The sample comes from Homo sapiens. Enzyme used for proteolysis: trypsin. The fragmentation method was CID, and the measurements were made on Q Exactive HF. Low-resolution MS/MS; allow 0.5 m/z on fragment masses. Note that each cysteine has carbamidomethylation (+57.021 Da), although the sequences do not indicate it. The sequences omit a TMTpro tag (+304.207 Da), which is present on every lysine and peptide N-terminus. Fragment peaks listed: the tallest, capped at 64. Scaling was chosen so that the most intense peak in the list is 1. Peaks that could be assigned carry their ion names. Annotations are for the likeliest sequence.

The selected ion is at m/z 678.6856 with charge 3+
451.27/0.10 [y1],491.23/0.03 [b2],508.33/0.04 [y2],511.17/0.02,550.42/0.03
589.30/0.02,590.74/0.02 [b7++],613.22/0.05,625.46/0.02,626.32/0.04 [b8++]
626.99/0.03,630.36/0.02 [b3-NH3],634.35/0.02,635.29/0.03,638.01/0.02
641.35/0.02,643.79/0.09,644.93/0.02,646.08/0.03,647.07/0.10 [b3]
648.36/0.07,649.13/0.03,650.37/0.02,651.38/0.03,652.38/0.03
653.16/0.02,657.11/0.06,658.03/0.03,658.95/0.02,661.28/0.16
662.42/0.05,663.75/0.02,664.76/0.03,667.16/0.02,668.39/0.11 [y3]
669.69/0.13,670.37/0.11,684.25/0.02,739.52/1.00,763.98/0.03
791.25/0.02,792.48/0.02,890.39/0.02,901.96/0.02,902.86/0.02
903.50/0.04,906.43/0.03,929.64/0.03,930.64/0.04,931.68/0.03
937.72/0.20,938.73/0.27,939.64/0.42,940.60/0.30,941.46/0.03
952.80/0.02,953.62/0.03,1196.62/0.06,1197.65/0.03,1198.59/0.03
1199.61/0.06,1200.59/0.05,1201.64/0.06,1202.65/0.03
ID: GERPYICADCGK
How sure: 0.90
Next best: none
Modified residues: only the fixed ones; Molecular formula: C74[13C]14H142N20[15N]4O26S2; Theoretical neutral mass: 2033.0320 Da; Mass error: +1.5 ppm; Share of listed intensity explained: 10%; Cleavages seen: 7 of 11; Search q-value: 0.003; Species: Homo sapiens; Precursor neutral mass: 2033.035 Da